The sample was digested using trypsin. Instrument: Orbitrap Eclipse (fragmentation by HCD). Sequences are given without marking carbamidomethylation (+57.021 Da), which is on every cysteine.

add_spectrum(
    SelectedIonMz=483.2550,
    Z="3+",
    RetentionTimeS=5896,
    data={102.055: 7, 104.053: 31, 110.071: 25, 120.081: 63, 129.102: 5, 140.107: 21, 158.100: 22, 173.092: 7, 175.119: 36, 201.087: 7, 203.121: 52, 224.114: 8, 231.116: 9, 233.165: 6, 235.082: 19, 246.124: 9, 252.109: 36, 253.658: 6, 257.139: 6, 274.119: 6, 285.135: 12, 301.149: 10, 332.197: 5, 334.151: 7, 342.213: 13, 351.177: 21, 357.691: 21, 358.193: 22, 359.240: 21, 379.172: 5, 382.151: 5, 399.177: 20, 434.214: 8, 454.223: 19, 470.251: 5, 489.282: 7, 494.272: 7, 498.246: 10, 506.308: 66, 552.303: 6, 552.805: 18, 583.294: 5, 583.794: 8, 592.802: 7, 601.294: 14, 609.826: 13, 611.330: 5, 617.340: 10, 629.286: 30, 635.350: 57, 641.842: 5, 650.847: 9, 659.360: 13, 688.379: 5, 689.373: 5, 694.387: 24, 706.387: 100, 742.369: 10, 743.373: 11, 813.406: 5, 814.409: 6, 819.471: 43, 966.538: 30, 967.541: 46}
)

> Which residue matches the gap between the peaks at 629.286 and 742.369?
The residue mass of leucine or isoleucine (L/I) is 113.084, which matches the gap of 113.083.

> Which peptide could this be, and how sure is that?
{"MVNHFIAEFK(prop)R": "90%"}

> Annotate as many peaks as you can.
706.39 is y5; 506.31 is y3; 120.08 is immonium F; 635.35 is y4; 203.12 is a2; 819.47 is y6; 252.11 is int NH; 175.12 is y1; 104.05 is immonium M; 629.29 is b5; 966.54 is y7; 110.07 is immonium H; 359.24 is y2; 351.18 is int VNH; 399.18 is int NHF; 601.29 is a5; 342.21 is y2-NH3; 285.14 is int HF; 742.37 is b6; 617.34 is y4-H2O; 498.25 is int VNHF; 231.12 is b2; 224.11 is int NH-CO; 102.06 is immonium E; 489.28 is y3-NH3; 201.09 is int AE; 173.09 is int AE-CO; 257.14 is int HF-CO; 253.66 is y3^2; 552.30 is y8^2; 813.41 is b7; 332.20 is int FK(prop); 688.38 is y5-H2O

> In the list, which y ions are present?
y1, y2, y3, y4, y5, y6, y7 and y8.

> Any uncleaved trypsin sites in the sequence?
Missed cleavages: none.